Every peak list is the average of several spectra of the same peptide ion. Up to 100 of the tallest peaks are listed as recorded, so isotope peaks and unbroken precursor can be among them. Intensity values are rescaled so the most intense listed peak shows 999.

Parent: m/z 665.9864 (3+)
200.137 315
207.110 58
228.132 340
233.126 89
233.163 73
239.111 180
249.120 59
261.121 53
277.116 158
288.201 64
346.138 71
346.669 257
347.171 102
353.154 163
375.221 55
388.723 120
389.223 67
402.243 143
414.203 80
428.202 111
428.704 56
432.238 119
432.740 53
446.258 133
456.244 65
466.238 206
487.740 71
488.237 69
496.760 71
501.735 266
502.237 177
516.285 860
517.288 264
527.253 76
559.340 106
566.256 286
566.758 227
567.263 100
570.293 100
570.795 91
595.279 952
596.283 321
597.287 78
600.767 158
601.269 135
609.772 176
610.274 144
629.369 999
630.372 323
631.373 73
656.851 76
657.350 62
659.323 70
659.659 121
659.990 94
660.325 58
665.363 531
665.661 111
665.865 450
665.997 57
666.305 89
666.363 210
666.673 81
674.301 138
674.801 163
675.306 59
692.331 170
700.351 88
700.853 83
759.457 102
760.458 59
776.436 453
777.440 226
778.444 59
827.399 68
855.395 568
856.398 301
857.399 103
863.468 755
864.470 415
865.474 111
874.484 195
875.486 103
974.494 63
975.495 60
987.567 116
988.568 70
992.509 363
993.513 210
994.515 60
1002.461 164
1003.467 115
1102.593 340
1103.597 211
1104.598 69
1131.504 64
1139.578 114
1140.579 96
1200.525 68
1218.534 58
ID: THNLEPYFESFIN[Deamidated]N[Deamidated]LR
Confidence in the match: good
Close rivals: THNLEPYFESFIN[Deamidated]NLR[Deamidated], speculative
The peaks do not settle the modification site.
Formula: C91H130N22O29
Calculated monoisotopic mass: 1994.9374 Da
Intensity explained: 33%
Bonds covered: 10 of 15
Residues whose order the peaks leave open: T1-H2, F11-N14, L15-R16
Labelled peaks (first sequence):
- y2, 288.20
- b2, 239.11
- b3, 353.15
- b4, 466.24
- b5, 595.28
- b6, 692.33
- b6²⁺, 346.67
- b7, 855.40
- b7²⁺, 428.20
- b8, 1002.46
- b8²⁺, 501.74
- b9, 1131.50
- b9²⁺, 566.26
- b10, 1218.53
- b10²⁺, 609.77
- b10-H2O, 1200.53
- b10-H2O²⁺, 600.77
- a7, 827.40
- b6²⁺ M+1, 347.17
- b7²⁺ M+1, 428.70
- b8²⁺ M+1, 502.24
- b9²⁺ M+1, 566.76
- b9²⁺ M+2, 567.26
- b5 M+1, 596.28
- b5 M+2, 597.29
- b10-H2O²⁺ M+1, 601.27
- b10²⁺ M+1, 610.27
- b7 M+1, 856.40
- b7 M+2, 857.40
- b8 M+1, 1003.47

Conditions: The sample was prepared from Zea mays. For these spectra the fragmentation method was CID.